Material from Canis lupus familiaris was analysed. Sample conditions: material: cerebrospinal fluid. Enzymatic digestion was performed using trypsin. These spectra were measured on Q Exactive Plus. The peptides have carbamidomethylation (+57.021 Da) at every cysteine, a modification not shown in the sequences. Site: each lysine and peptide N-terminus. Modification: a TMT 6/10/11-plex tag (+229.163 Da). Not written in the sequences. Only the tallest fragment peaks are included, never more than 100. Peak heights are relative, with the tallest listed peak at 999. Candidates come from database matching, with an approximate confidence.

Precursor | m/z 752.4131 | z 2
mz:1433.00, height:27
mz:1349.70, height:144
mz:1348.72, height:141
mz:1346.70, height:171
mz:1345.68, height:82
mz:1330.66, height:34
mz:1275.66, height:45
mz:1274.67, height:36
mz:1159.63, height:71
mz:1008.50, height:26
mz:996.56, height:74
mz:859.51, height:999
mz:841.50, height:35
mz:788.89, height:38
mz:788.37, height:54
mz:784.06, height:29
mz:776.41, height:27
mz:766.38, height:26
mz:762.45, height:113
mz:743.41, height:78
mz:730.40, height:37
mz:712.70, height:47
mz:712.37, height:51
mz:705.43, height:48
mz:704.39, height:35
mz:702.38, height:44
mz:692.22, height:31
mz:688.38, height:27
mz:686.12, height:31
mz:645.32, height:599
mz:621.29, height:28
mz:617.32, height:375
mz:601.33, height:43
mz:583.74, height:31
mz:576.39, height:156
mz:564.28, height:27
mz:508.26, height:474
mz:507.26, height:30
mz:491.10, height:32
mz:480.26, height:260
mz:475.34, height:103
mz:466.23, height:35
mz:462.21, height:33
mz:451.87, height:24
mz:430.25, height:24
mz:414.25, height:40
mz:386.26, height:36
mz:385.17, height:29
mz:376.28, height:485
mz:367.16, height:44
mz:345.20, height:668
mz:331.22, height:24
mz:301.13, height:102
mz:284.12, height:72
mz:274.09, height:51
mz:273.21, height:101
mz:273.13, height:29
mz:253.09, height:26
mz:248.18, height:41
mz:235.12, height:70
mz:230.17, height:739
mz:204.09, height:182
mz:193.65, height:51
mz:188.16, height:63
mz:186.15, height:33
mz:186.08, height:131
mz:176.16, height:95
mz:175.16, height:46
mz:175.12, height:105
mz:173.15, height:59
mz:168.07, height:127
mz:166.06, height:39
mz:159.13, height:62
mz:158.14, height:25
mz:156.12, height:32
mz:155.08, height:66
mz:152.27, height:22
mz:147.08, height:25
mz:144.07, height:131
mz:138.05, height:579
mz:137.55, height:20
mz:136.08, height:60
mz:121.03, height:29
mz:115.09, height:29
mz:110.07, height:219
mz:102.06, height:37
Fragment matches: imm(E) (102.06), imm(H) (110.07), imm(Y) (136.08), int. PG (155.08), intact tag (230.17), int. HP (235.12), int. YH-CO (273.13), int. PGE (284.12), int. YH (301.13), b1 (345.20), y1 (376.28), y6²⁺ (430.25), y2 (475.34), a2 (480.26), b2 (508.26), y3 (576.39), a3 (617.32), b3 (645.32), y4 (705.43), precursor-H2O²⁺ (743.41), y5 (762.45), y6-H2O (841.50), y6 (859.51), y7 (996.56), y8 (1159.63)
Best hit: DYHPGETVK (0.99)
Modified residues: only the fixed ones
Calculated monoisotopic mass: 1502.8135 Da
Precursor mass error: -1.2 ppm
Share of listed intensity explained: 61%
Cleavages seen: 8 of 8
Observed mass: 1502.812 Da
Order not fixed by the main ion series: none